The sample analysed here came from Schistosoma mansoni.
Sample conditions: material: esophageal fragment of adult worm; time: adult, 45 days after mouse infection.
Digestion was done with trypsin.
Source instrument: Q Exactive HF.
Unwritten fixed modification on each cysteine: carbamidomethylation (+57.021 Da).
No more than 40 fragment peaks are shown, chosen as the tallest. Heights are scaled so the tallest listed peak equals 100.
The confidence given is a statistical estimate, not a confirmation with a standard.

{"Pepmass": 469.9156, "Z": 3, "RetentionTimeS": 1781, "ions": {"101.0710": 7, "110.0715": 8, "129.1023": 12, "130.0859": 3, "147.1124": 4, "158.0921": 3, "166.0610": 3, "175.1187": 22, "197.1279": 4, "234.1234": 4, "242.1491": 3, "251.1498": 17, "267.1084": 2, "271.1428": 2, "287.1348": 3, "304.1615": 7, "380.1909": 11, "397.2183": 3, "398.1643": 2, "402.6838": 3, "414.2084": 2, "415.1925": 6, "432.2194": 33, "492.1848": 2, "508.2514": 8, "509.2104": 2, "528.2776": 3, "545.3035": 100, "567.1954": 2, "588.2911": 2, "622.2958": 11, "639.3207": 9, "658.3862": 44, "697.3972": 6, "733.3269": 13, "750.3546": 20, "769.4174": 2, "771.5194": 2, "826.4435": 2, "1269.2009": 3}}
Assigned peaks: 175.1187 [y1] | 304.1615 [y2] | 432.2194 [y3] | 545.3035 [y4] | 658.3862 [y5] | 251.1498 [b2] | 380.1909 [b3] | 508.2514 [b4] | 622.2958 [b5] | 750.3546 [b6] | 158.0921 [y1-NH3] | 287.1348 [y2-NH3] | 414.2084 [y3-H2O] | 415.1925 [y3-NH3] | 528.2776 [y4-NH3] | 769.4174 [y6-NH3] | 639.3207 [y10-NH3++] | 733.3269 [b6-NH3] | 242.1491 [internal-QL] | 267.1084 [internal-HE] | 509.2104 [internal-HEQN] | 101.0710 [Imm-Q] | 110.0715 [Imm-H]
Likeliest peptide: IHEQNQLLQER
Chance of being right: 99%
Close rivals: none
Modifications: none; Explained intensity: 85%; Cleavages seen: 9 of 10; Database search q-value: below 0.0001; Source protein: Putative merlin/moesin/ezrin/radixin (G4VND1); Residues: 416-426